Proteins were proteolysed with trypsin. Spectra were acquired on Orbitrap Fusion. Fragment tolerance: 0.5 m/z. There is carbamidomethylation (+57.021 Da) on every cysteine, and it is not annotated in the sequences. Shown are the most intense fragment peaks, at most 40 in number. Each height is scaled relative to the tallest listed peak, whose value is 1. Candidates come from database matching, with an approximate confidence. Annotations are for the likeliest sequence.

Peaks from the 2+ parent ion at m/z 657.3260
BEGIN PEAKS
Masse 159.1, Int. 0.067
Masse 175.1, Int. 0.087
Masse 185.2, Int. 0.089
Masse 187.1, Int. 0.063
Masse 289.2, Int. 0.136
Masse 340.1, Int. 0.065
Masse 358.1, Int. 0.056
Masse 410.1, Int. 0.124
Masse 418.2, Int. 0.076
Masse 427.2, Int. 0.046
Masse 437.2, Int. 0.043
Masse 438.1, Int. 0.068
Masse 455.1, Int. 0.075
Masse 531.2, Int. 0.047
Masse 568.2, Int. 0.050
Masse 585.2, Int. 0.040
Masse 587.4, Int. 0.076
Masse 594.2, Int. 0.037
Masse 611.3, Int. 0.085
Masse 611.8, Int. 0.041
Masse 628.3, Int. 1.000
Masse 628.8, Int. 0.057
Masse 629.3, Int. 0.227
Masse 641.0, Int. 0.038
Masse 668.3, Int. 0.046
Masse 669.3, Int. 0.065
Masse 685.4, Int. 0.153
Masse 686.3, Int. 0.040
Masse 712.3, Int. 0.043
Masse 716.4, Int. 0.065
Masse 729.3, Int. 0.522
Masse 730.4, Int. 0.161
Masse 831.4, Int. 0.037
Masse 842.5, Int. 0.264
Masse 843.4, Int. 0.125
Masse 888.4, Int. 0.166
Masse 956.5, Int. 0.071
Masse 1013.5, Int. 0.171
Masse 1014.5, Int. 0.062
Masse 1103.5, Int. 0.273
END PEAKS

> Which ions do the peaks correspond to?
a2+ at 159.1, y1+ at 175.1, b2+ at 187.1, y2+ at 289.2, b4-H2O+ at 340.1, b4+ at 358.1, y3+ at 418.2, b5-NH3+ at 455.1, y4+ at 531.2, b6-NH3+ at 568.2, b6+ at 585.2, y5-NH3+ at 611.3, y5+ at 628.3, b7-H2O+ at 668.3, b7-NH3+ at 669.3, b7+ at 686.3, y6-NH3+ at 712.3, y6+ at 729.3, y6+ 13C at 730.4, y7+ at 842.5, y7+ 13C at 843.4, y8+ at 956.5, y9+ at 1013.5, y9+ 13C at 1014.5

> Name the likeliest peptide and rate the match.
DANGNLTPLENR, probability 99%

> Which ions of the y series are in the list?
y1, y2, y3, y4, y5, y6, y7, y8 and y9.

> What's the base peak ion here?
m/z 628.3 is due to y5+, that is, the last 5 residues (PLENR), charge 1+.